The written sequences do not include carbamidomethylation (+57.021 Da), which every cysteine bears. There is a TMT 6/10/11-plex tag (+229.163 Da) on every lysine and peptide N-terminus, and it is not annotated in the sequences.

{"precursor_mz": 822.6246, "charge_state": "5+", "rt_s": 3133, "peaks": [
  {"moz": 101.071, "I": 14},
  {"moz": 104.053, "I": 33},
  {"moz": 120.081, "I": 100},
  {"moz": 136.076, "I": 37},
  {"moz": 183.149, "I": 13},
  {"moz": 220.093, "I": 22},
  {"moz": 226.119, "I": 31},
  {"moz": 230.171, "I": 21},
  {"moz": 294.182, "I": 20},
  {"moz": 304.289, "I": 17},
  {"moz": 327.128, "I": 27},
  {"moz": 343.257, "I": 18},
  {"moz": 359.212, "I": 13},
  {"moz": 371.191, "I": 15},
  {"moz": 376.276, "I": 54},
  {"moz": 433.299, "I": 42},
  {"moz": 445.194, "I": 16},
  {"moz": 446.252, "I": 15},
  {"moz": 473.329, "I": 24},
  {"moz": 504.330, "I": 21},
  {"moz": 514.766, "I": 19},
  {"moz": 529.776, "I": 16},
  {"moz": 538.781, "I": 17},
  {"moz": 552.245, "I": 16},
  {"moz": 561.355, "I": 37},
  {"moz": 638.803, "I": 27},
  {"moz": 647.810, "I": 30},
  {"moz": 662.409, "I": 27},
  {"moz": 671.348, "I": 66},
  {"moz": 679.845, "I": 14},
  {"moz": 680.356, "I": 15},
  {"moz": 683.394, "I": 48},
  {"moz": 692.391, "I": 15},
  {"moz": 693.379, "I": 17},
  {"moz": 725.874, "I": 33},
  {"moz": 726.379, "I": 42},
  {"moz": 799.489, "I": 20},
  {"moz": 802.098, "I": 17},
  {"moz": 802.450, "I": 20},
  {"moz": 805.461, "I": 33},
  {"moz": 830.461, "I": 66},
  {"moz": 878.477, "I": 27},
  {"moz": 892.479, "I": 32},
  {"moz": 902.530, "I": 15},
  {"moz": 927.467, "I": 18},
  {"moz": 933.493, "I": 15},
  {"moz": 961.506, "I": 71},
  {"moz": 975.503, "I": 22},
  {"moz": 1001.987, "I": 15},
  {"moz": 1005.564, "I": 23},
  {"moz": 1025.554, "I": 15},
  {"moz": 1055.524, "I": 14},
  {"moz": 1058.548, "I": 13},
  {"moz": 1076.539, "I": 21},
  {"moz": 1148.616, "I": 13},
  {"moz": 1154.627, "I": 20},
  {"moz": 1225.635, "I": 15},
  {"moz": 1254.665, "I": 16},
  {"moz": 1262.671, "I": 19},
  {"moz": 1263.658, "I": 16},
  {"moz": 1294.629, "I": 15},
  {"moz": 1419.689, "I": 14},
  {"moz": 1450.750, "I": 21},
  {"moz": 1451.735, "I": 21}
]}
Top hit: LPENFMPPVPITSPIMNPGGDPQPQGLQQQPSASGPR
Chance of being right: 0.90
Competing matches: nothing close
PTMs: only the fixed ones
Chemical formula: C178[13C]4H287N48[15N]O55S2
Precursor error: +3.7 ppm
Backbone bonds with an ion: 11 of 36
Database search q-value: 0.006
Measured neutral mass: 4108.087 Da
Fragment assignments: 101.071 imm Q; 104.053 imm M; 120.081 imm F; 230.171 whole tag; 294.182 internal PPV; 327.128 internal PGGD; 343.257 b1; 552.245 internal PGGDPQ; 671.348 y7; 683.394 b4; 725.874 y14^2; 726.379 y14^2+i; 830.461 b5; 927.467 y9; 961.506 b6; 1055.524 y10; 1058.548 b7; 1225.635 y12; 1254.665 b9; 1419.689 y28-17^2; 1450.750 y14

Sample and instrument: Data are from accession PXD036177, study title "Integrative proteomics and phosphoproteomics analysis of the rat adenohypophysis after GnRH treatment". The sample comes from Rattus norvegicus. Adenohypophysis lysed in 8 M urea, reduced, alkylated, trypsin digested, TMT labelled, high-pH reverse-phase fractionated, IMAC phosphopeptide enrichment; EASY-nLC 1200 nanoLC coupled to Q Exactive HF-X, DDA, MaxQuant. The digesting enzyme was trypsin. Fragmentation mode: HCD.